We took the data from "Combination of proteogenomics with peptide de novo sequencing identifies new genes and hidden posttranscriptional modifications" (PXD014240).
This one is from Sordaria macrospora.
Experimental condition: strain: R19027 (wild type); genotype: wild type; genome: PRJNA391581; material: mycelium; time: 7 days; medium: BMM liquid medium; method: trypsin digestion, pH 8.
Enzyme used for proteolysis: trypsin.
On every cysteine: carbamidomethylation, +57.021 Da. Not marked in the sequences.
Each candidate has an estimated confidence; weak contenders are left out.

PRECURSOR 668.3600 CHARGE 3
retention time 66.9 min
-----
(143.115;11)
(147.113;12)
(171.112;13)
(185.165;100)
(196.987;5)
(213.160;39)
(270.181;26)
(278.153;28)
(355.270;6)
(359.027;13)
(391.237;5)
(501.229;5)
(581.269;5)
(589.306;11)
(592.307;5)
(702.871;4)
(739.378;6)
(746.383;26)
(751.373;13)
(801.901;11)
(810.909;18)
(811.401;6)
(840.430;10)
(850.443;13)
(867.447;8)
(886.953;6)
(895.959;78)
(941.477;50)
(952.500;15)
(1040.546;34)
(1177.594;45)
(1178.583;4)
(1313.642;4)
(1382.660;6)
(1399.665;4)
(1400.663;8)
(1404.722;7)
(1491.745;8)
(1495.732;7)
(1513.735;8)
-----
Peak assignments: a2+ (185.165), y17++ (895.959), y8+ (941.477), y10+ (1177.594), b2+ (213.160), y9+ (1040.546), y2+ (278.153), y14++ (746.383), b3+ (270.181), y15++ (810.909), y18++ (952.500), internal LG (171.112), y1+ (147.113), y15-H2O++ (801.901), y10++ (589.306), y7+ (840.430), y16++ (867.447), y14+ (1491.745), y13+ (1404.722), y6+ (739.378), y17-H2O++ (886.953), y3+ (391.237), y5+ (592.307), y13++ (702.871)
Plausible peptides:
  VLGLESGGIHVTTFNSIMK - 99%
Chemical formula: C89H147N23O27S | Calculated mass: 2002.0557 Da | Matched intensity: 83% | Backbone bonds with an ion: 15 of 18 | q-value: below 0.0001 | Precursor neutral mass: 2002.058 Da | Specificity: one end was not made by the enzyme | Order not shown by the fragments: G7-I9, N15-S16